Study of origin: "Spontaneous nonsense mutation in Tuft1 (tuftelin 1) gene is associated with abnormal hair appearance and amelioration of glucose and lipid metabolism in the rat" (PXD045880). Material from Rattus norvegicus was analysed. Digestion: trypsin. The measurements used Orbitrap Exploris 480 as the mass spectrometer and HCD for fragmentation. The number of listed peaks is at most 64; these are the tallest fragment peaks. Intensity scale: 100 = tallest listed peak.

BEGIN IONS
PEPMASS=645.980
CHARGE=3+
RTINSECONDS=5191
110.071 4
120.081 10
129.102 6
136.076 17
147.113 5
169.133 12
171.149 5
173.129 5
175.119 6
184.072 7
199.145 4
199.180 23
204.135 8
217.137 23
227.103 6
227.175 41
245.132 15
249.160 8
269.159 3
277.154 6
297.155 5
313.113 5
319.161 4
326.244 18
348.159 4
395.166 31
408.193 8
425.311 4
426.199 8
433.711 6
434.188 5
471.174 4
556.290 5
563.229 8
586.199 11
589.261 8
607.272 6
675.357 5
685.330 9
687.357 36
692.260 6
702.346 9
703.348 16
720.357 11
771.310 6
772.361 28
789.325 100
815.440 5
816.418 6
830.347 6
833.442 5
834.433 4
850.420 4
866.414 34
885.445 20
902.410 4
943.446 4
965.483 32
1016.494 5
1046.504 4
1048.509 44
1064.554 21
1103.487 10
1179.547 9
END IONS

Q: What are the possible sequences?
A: ENSIYLIGGSIPEEDDGK
Estimated probability: 99%
Alternatives: none found

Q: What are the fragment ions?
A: 147.113 (y1), 204.135 (y2), 319.161 (y3), 434.188 (y4), 563.229 (y5), 789.325 (y7), 395.166 (y7 2+), 902.410 (y8), 1103.487 (y11), 607.272 (b5), 720.357 (b6), 833.442 (b7), 129.102 (y1-H2O), 771.310 (y7-H2O), 313.113 (b3-H2O), 426.199 (b4-H2O), 589.261 (b5-H2O), 702.346 (b6-H2O), 816.418 (b7-NH3), 471.174 (int PEED), 586.199 (int PEEDD), 136.076 (imm Y)
Probable second peptide in the scan: IMYLSEAYFR, 2+, precursor 646.82. Ions: 175.119 (y1), 245.132 (b2), 408.193 (b3), 556.290 (y4), 685.330 (y5), 772.361 (y6), 885.445 (y7), 1048.509 (y8), 1179.547 (y9)